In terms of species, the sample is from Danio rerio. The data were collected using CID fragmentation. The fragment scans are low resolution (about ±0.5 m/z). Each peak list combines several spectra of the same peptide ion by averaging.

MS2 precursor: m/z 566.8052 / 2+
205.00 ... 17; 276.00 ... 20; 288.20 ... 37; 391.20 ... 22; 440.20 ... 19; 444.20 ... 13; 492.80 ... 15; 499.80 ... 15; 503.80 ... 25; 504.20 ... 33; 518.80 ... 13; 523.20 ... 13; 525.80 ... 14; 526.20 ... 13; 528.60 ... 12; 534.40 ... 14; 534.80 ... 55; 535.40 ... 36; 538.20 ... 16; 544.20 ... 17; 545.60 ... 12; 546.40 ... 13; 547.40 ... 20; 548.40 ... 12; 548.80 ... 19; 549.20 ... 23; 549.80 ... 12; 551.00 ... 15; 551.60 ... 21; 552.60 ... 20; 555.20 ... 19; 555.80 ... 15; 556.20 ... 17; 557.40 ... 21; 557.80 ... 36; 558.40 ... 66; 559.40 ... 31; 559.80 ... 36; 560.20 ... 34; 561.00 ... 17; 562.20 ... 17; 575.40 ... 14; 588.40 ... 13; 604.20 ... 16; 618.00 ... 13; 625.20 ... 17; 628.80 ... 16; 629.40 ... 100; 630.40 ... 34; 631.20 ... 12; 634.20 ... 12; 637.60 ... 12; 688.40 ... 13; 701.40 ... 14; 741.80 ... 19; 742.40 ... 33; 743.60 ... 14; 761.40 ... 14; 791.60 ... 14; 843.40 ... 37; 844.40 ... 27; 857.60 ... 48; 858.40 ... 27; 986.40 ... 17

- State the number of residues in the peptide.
  Its length is 11 residues.

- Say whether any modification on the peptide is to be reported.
  Yes, the peptide carries oxidation on M1.

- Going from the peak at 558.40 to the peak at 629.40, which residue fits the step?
  The step is 71.00; alanine (A) has residue mass 71.04 and matches it.

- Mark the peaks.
  y4 444.20, y5 +N 558.40, y6 +A 629.40, y7 +I 742.40, y8 +D 857.60, b2 +M[Oxidation]G 205.00, b3 +A 276.00, b4 +D 391.20, b5 +I 504.20, b6 +A 575.40, b10 986.40, p-H2O++ 557.80, y5 isotope 559.40, y6 isotope 630.40, y7 isotope 743.60, y8 isotope 858.40

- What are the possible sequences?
  M[Oxidation]GADIANLALK
Confidence: 0.99